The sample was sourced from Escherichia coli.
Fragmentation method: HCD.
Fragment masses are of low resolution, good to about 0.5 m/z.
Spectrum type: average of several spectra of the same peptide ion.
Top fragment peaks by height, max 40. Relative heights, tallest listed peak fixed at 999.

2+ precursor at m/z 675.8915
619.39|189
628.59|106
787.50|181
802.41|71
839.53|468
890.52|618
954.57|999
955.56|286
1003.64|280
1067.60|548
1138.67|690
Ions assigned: 954.57 (y10); 1138.67 (y12); 1067.60 (y11); 839.53 (y9); 955.56 (y10 isotope); 787.50 (b8)
Likeliest peptide: VLALDM(ox)GAL(+6)VAGAK (confidence 90%)
Chemical formula: C53[13C]6H105N15O18S; Cleavages seen: 5 of 13; Species: Escherichia coli; Residues whose order the peaks leave open: V1-L2, M6-A8, L9-K14